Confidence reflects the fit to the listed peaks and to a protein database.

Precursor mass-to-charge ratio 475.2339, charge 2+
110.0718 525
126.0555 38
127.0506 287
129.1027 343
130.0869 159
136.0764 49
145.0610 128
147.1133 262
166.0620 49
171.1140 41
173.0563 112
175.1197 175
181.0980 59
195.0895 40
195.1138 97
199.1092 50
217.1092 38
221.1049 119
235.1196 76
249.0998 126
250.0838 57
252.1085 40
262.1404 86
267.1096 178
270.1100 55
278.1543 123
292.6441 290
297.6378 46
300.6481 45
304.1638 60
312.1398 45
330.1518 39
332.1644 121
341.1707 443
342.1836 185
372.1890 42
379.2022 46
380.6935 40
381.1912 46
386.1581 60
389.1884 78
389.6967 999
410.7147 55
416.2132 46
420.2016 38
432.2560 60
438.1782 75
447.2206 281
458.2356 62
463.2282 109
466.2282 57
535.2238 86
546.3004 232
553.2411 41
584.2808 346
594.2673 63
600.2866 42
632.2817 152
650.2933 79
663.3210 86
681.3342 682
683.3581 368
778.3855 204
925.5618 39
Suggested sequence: EHHNSVAR
ID confidence: 99%
Modified residues: none
Formula: C38H60N16O13
Monoisotopic mass: 948.4526 Da
Error: +0.7 ppm
Bond coverage: 5 of 7
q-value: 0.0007
Peak identities: immonium H (110.0718), y6+ (683.3581), y5+ (546.3004), y6++ (342.1836), b2+ (267.1096), y1+ (175.1197), b2-H2O+ (249.0998), y4+ (432.2560), b3-H2O+ (386.1581), precursor-H2O++ (466.2282), y7++ (410.7147), NSVA internal (372.1890)
Further peaks fit a co-eluting peptide: GDPPHGQDK, 2+, precursor 475.72. Ions: y1+ (147.1133), b2+ (173.0563), y2+ (262.1404), b3+ (270.1100), y4+ (447.2206), y5+ (584.2808), y6+ (681.3342), y7+ (778.3855)

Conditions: Protease: trypsin. The experiment used HCD for fragmentation.